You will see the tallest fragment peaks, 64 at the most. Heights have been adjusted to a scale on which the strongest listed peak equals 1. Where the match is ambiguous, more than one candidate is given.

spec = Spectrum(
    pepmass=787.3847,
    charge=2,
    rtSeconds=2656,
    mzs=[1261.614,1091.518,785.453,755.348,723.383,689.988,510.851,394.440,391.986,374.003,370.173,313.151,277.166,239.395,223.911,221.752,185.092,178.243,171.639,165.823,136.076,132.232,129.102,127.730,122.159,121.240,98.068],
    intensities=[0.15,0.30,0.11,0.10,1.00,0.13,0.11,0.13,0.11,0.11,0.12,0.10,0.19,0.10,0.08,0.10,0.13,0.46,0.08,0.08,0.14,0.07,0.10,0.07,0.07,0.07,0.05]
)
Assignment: (+26)-SAQGLYSFFDKER (30%)
Neutral mass: 1572.755 Da
Peaks accounted for:
- imm(Y), 136.076
- b2, 185.092
- b3, 313.151
- b4, 370.173
- y8, 1091.518
- y10, 1261.614

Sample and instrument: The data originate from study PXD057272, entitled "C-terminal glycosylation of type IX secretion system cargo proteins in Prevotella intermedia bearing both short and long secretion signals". The analysed material came from Prevotella intermedia ATCC 25611 = DSM 20706. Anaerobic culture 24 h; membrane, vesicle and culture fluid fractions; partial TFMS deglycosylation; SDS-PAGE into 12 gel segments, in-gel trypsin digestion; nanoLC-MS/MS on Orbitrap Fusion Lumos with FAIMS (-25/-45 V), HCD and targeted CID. Conditions of this sample: strain: ATCC 25611; medium: brain-heart infusion and tryptic soy broth with hemin, vitamin K and cysteine; time: 24 h growth. Peptides were produced with trypsin as the protease. MS instrument: Orbitrap Fusion Lumos.